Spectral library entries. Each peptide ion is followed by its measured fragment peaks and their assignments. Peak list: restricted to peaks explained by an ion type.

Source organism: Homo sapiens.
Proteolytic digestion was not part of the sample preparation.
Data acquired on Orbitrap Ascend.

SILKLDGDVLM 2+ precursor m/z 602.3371
{150.059, 23} [y1],
{173.129, 22} [a2],
{201.124, 6} [b2],
{242.187, 4} [internal LK],
{263.143, 27} [y2],
{314.208, 2} [b3],
{387.152, 2} [internal DGDV],
{442.306, 2} [b4],
{555.386, 5} [b5],
{670.415, 5} [b6],
{727.435, 3} [b7],
{824.453, 9} [b8-H2O],
{842.461, 52} [b8],
{890.465, 4} [y8],
{913.535, 9} [a9],
{923.518, 15} [b9-H2O],
{941.532, 100} [b9],
{1003.546, 16} [y9],
{1026.624, 2} [a10],
{1036.609, 2} [b10-H2O],
{1054.615, 22} [b10]
Probability correct: 0.99

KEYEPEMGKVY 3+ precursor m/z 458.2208
{136.076, 100} [imm. Y],
{182.081, 20} [y1],
{240.135, 12} [b2-H2O],
{258.145, 15} [b2],
{281.150, 8} [y2],
{285.192, 13} [internal GKV],
{317.164, 27} [internal MGK],
{416.233, 48} [internal MGKV],
{421.209, 25} [b3],
{422.158, 10} [internal EYE],
{466.266, 42} [y4],
{532.241, 34} [b4-H2O],
{550.251, 98} [b4],
{597.307, 39} [y5],
{647.302, 14} [b5],
{708.340, 20} [y6-H2O],
{758.336, 7} [b6-H2O],
{776.346, 34} [b6],
{805.389, 24} [y7-H2O],
{823.403, 23} [y7]
Probability correct: 0.99

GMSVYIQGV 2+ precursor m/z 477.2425
{118.086, 33} [y1],
{136.076, 48} [imm. Y],
{157.097, 9} [y2-H2O],
{161.075, 46} [a2],
{175.108, 78} [y2],
{189.070, 19} [b2],
{258.091, 84} [b3-H2O],
{276.102, 41} [b3],
{285.156, 100} [y3-H2O],
{286.140, 35} [y3-NH3],
{299.172, 8} [internal IQG],
{303.167, 66} [y3],
{332.161, 11} [internal SVY-H2O],
{347.175, 8} [a4],
{350.171, 51} [internal SVY],
{357.159, 48} [b4-H2O],
{375.170, 9} [b4],
{399.224, 12} [y4-NH3],
{405.213, 33} [internal YIQ],
{416.250, 34} [y4],
{462.236, 21} [internal YIQG],
{463.256, 12} [internal SVYI],
{510.238, 11} [a5],
{520.227, 18} [b5-H2O],
{538.235, 14} [b5],
{562.290, 11} [y5-NH3],
{579.314, 13} [y5],
{633.307, 26} [b6-H2O],
{651.322, 12} [b6],
{818.384, 9} [b8-H2O]
Probability correct: 0.99

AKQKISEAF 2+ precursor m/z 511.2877
{120.081, 17} [imm. F],
{166.087, 19} [y1],
{183.113, 2} [b2-NH3],
{189.088, 2} [internal SE-CO],
{200.140, 12} [b2],
{217.082, 4} [internal SE],
{237.124, 10} [y2],
{288.120, 3} [internal SEA],
{311.172, 1} [b3-NH3],
{328.199, 4} [b3],
{370.247, 3} [internal QKI],
{453.196, 1} [y4],
{456.294, 3} [b4],
{502.284, 4} [parent-H2O++],
{502.775, 5} [parent-NH3++],
{541.384, 1} [a5],
{551.363, 4} [b5-H2O],
{569.378, 4} [b5],
{656.410, 3} [b6],
{694.379, 9} [y6],
{767.443, 3} [b7-H2O],
{785.452, 16} [b7],
{804.423, 10} [y7-H2O],
{822.437, 26} [y7],
{828.494, 9} [a8],
{838.485, 7} [b8-H2O],
{856.489, 38} [b8],
{950.531, 11} [y8],
{1021.570, 100} [parent]
Probability correct: 0.99

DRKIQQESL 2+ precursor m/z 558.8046
{132.102, 1} [y1],
{219.134, 3} [y2],
{255.109, 1} [b2-NH3],
{272.136, 2} [b2],
{376.706, 2} [b6-NH3++],
{400.231, 1} [b3],
{440.736, 1} [b7-H2O++],
{484.745, 1} [b8-NH3++],
{513.316, 3} [b4],
{624.347, 2} [b5-NH3],
{641.373, 5} [b5],
{769.433, 5} [b6],
{870.484, 5} [a7],
{881.456, 4} [b7-NH3],
{898.476, 13} [b7],
{985.508, 8} [b8],
{1001.579, 4} [y8],
{1116.604, 100} [parent]
Probability correct: 0.99